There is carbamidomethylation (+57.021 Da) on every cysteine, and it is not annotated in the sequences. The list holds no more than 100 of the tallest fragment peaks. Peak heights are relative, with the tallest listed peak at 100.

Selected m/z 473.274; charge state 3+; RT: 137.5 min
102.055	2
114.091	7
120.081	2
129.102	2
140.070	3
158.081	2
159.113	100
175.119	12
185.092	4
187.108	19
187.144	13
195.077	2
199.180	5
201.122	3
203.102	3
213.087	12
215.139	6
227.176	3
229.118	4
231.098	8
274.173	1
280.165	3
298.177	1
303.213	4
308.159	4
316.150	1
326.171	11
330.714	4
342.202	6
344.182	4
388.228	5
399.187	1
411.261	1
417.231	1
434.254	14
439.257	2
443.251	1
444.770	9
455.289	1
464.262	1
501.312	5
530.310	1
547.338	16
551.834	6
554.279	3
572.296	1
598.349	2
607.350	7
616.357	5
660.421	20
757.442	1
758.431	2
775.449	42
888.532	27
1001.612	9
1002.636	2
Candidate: SVETLLDLIMKR
Estimated confidence: confident, 99%
Other candidates: n/a
Molecular formula: C62H112N16O19S | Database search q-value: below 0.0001 | Species: Mus musculus | Observed mass: 1416.800 Da | Stretches of unproven order: S1-V2
Peak labels:
102.055,immonium E
159.113,a2
175.119,y1
187.108,b2
187.144,internal-TL-CO
199.180,internal-LL-CO
201.122,internal-VE-CO
203.102,internal-ET-CO
213.087,internal-ET-H2O
215.139,internal-TL
227.176,internal-LL
229.118,internal-VE
231.098,internal-ET
274.173,y4++
303.213,y2
316.150,b3
326.171,internal-ETL-H2O
330.714,y5++
342.202,internal-LLD
344.182,internal-ETL
388.228,y6++
399.187,b4-H2O
417.231,y3-NH3
434.254,y3
443.251,internal-VETL
444.770,y7++
455.289,internal-LLDL
501.312,y8++
530.310,y4-NH3
547.338,y4
551.834,y9++
607.350,y10-H2O++
616.357,y10++
660.421,y5
757.442,y6-H2O
775.449,y6
888.532,y7
1001.612,y8

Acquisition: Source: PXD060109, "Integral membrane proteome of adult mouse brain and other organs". Material from Mus musculus was analysed. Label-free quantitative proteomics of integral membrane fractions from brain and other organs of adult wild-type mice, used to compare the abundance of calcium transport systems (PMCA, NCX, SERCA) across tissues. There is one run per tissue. Sample details: genotype: wild type; material: spleen; extract: integral membrane fraction (carbonate-extracted); time: adult. Peptides were generated by digestion with trypsin.